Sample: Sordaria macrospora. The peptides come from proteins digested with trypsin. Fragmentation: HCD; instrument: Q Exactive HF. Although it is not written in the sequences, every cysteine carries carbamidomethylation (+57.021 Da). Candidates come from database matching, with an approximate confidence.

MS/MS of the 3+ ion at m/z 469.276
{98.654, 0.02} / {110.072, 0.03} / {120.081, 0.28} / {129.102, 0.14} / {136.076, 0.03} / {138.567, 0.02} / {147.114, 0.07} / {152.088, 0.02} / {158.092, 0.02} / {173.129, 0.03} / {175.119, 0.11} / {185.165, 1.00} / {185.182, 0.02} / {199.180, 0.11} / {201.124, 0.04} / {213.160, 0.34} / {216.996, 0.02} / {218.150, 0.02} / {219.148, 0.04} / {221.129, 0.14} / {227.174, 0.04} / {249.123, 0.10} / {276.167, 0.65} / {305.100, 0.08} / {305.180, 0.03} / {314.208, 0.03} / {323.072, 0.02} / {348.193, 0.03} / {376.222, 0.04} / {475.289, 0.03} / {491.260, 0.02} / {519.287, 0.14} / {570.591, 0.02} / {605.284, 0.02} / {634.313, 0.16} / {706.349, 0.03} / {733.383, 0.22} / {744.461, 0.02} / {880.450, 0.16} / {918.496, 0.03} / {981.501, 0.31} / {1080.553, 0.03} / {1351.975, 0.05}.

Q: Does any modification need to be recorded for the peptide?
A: No, there is none to report.

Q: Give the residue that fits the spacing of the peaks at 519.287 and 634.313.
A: For a gap of 115.026, the match is aspartate (D), with residue mass 115.027.

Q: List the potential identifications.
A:
* VIIVTFVDKDTR, 0.99

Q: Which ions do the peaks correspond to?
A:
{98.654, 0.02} [?] / {110.072, 0.03} [?] / {120.081, 0.28} [imm(F)] / {129.102, 0.14} [?] / {136.076, 0.03} [?] / {138.567, 0.02} [?] / {147.114, 0.07} [?] / {152.088, 0.02} [?] / {158.092, 0.02} [y_1-NH3] / {173.129, 0.03} [VT-CO internal] / {175.119, 0.11} [y_1] / {185.165, 1.00} [a_2] / {185.182, 0.02} [?] / {199.180, 0.11} [II-CO internal] / {201.124, 0.04} [VT internal] / {213.160, 0.34} [b_2] / {216.996, 0.02} [?] / {218.150, 0.02} [?] / {219.148, 0.04} [?] / {221.129, 0.14} [TF-CO internal] / {227.174, 0.04} [II internal] / {249.123, 0.10} [TF internal] / {276.167, 0.65} [y_2] / {305.100, 0.08} [?] / {305.180, 0.03} [?] / {314.208, 0.03} [IVT internal] / {323.072, 0.02} [?] / {348.193, 0.03} [VTF internal] / {376.222, 0.04} [?] / {475.289, 0.03} [?] / {491.260, 0.02} [y_8²⁺] / {519.287, 0.14} [y_4] / {570.591, 0.02} [?] / {605.284, 0.02} [?] / {634.313, 0.16} [y_5] / {706.349, 0.03} [?] / {733.383, 0.22} [y_6] / {744.461, 0.02} [?] / {880.450, 0.16} [y_7] / {918.496, 0.03} [?] / {981.501, 0.31} [y_8] / {1080.553, 0.03} [y_9] / {1351.975, 0.05} [?].

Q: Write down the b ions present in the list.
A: b2.

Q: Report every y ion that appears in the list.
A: y1, y2, y4, y5, y6, y7, y8 and y9.

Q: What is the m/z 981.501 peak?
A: m/z 981.501 corresponds to y_8, i.e. the last 8 residues (TFVDKDTR), charge 1+.

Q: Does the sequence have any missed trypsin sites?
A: Cleavage did not occur after K9; the total is 1.